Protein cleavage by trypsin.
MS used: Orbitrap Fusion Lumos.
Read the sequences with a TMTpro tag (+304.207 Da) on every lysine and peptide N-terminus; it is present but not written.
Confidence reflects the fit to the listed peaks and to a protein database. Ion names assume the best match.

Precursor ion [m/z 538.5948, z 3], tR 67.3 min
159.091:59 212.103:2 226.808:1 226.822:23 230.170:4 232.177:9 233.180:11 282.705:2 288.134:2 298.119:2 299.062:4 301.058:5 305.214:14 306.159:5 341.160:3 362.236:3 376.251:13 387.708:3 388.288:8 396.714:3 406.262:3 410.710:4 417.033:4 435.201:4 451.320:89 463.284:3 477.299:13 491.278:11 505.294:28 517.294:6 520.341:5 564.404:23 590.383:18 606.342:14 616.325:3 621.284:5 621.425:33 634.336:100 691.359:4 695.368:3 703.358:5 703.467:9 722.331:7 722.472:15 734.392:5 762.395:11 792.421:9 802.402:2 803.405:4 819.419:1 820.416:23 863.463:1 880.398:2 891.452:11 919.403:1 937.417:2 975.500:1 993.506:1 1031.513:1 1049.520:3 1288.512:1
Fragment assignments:
* 306.159 = y2 +MR
* 435.201 = y3 +E
* 621.284 = y4 +W
* 722.331 = y5 +T
* 880.398 = y7 +SA
* 937.417 = y8 +G
* 362.236 = b1 +G
* 491.278 = b2 +E
* 993.506 = b7
* 919.403 = y8-H2O
* 803.405 = b5-H2O
* 975.500 = b7-H2O
* 463.284 = a2
* 159.091 = immonium W
* 305.214 = tag ion
Top hit: GEWGSATWEMR - secure, 99%
Modified residues: only the fixed ones
Theoretical neutral mass: 1612.7629 Da
Precursor error: -0.2 ppm
Cleavages seen: 8 of 10
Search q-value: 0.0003
Precursor neutral mass: 1612.763 Da
Order not shown by the fragments: S5-A6, M10-R11